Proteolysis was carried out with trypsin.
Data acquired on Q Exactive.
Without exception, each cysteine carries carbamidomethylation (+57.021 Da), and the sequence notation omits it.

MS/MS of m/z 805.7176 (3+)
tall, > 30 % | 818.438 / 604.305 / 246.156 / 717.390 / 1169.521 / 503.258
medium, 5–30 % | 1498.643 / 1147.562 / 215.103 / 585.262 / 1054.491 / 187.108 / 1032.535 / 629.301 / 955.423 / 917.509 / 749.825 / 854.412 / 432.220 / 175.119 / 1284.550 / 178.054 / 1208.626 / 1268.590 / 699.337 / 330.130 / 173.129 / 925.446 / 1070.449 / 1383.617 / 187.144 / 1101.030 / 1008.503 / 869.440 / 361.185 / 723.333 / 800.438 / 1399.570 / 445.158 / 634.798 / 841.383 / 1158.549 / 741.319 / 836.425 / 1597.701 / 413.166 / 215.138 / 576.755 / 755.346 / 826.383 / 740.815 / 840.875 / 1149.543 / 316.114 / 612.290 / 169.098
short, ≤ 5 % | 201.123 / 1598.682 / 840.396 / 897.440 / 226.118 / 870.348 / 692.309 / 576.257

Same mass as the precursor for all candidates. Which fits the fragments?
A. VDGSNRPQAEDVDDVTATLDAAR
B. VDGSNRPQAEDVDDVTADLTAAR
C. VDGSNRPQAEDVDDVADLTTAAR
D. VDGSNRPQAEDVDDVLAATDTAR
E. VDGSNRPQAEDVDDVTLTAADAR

E, namely VDGSNRPQAEDVDDVTLTAADAR.

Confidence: very high, 99%
Peak assignments:
* 175.119 = y1
* 246.156 = y2
* 361.185 = y3
* 432.220 = y4
* 503.258 = y5
* 604.305 = y6
* 717.390 = y7
* 818.438 = y8
* 917.509 = y9
* 1032.535 = y10
* 1147.562 = y11
* 1101.030 = y21^2+
* 1158.549 = y22^2+
* 215.103 = b2
* 629.301 = b6
* 854.412 = b8
* 925.446 = b9
* 1054.491 = b10
* 1169.521 = b11
* 585.262 = b11^2+
* 1268.590 = b12
* 634.798 = b12^2+
* 1383.617 = b13
* 692.309 = b13^2+
* 1498.643 = b14
* 749.825 = b14^2+
* 1597.701 = b15
* 1149.543 = y22-H2O^2+
* 576.257 = b11-H2O^2+
* 576.755 = b11-NH3^2+
* 740.815 = b14-H2O^2+
* 840.875 = b16-H2O^2+
* 187.108 = a2
* 173.129 = int(VT-CO)
* 187.144 = int(TL-CO)
* 201.123 = int(VT)
* 215.138 = int(TL)
* 226.118 = int(PQ)
* 316.114 = int(AED)
* 330.130 = int(DVD)
* 445.158 = int(DVDD)
* 741.319 = b14-H2O^2+ M+1
* 841.383 = b16-H2O^2+ M+1